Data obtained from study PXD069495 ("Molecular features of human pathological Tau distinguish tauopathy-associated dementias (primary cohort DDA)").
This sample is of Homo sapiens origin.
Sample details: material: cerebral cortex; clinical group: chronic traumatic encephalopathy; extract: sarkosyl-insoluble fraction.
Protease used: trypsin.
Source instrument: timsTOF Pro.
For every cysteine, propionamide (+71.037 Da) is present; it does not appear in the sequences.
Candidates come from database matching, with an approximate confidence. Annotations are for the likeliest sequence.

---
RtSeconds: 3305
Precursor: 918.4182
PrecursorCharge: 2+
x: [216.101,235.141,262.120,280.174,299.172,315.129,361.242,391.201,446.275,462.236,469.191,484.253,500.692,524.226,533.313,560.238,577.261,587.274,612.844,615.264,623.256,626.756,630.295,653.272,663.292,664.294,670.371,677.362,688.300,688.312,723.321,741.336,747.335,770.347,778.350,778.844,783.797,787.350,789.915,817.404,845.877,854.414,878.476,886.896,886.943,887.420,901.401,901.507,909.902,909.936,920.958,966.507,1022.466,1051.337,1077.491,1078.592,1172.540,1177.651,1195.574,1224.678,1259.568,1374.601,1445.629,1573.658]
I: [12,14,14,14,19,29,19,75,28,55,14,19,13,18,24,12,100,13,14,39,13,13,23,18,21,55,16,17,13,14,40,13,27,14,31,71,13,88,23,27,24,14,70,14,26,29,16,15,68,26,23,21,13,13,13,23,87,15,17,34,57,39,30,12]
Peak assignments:
235.141 → a2
299.172 → int. VQA
315.129 → int. QAD
391.201 → b3
446.275 → y3
462.236 → b4
533.313 → y4
560.238 → b5-NH3
577.261 → b5
630.295 → y10^2
664.294 → b6
670.371 → y5
723.321 → y12^2
778.350 → y13-H2O^2
778.844 → y13-NH3^2
787.350 → y13^2
817.404 → y6
909.902 → precursor-NH3^2
1172.540 → y9
1195.574 → y10-CH4SO
1259.568 → y10
1374.601 → y11
1445.629 → y12
Best candidate: YVQADSPEEM[Oxidation]HSWIK
Confidence: confident, 99%
Next best: none
Elemental formula: C81H118N20O27S
Calculated mass: 1834.8196 Da
Error: +1.2 ppm
Bond coverage: 9 of 14
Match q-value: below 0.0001
Protein: Pleckstrin homology domain-containing family A member 1 (PLEKHA1, Q9HB21)
Protein positions: 268-282
Taxon: Homo sapiens
Precursor neutral mass: 1834.822 Da
Cleavage: one end was not made by the enzyme
Order not shown by the fragments: Y1-V2, P7-E9, W13-K15